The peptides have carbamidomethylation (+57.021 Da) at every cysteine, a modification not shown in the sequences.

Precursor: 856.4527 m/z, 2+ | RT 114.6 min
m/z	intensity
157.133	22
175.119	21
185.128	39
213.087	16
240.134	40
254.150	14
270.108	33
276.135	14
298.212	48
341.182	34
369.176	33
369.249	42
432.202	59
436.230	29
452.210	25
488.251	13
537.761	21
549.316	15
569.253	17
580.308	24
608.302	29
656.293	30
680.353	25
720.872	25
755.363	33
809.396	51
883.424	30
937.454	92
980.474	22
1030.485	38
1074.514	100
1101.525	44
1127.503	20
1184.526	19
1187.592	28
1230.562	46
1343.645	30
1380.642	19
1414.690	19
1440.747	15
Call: ALLALEAFQVSHPCR (0.99)
PTMs: only the fixed ones
Calculated monoisotopic mass: 1710.8876 Da
Error: +1.9 ppm
From protein: Maleylacetoacetate isomerase (Gstz1, P57113)
Protein positions: 192-206
Species: Rattus norvegicus
Residues whose order the peaks leave open: A1-L2, S11-H12, P13-C14
Annotated peaks: 157.13 a2; 175.12 y1; 185.13 b2; 276.14 int. FQ; 298.21 b3; 369.25 b4; 432.20 y3; 656.29 y5; 755.36 y6; 883.42 y7; 1030.49 y8; 1101.53 y9; 1230.56 y10; 1343.65 y11; 1414.69 y12

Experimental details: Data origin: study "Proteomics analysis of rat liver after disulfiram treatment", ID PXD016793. Taxon: Rattus norvegicus. Experimental condition: strain: Sprague-Dawley; material: liver; treatment: none (standard diet alone); dose: 0 mg/kg body weight; medium: standard diet; time: 12 weeks. Digest: trypsin. Fragmentation was carried out by HCD, with Q Exactive as the instrument.